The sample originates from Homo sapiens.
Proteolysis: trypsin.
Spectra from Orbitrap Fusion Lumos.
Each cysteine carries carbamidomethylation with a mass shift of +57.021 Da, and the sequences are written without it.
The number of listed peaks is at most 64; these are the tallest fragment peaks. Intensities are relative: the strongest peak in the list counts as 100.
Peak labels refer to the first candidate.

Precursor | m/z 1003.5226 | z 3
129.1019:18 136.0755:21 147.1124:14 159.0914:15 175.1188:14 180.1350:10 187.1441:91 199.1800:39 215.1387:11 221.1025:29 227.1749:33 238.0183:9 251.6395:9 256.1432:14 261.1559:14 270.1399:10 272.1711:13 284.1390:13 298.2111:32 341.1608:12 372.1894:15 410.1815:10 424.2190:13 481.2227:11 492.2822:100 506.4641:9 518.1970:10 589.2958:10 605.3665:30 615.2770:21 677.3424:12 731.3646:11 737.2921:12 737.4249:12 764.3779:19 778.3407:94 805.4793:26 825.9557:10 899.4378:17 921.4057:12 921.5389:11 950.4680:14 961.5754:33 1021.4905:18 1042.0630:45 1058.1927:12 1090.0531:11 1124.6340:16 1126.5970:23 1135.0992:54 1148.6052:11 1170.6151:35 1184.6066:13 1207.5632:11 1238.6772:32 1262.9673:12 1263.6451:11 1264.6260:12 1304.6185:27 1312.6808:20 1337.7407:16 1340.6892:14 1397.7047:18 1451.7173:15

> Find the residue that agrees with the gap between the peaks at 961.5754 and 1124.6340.
Subtraction gives 163.0586, which matches the residue mass of tyrosine (Y) (163.0633).

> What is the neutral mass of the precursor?
Neutral mass: 3007.546 Da; formula: (m/z − 1.00728) × 3.

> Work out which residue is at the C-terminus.
The residue is lysine (K).

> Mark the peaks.
129.10: y1-18 | 136.08: imm. Y | 147.11: y1 | 159.09: imm. W | 187.14: a2 | 215.14: b2 | 256.14: int PW-28 | 284.14: int PW | 341.16: int GPW | 492.28: y4 | 605.37: y5 | 805.48: y7 | 961.58: y9 | 1042.06: y19^2 | 1124.63: y10 | 1126.60: y20-17^2 | 1135.10: y20^2 | 1170.62: y21^2 | 1238.68: y11 | 1263.65: y22^2 | 1337.74: y12 | 1340.69: y24^2 | 1397.70: y25^2

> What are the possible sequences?
TINGPWAWSNIDTSKVNYGVTVLPTFK - high

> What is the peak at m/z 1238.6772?
m/z 1238.6772 is labelled y11, which refers to the last 11 residues (NYGVTVLPTFK), charge 1+.

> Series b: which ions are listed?
b2.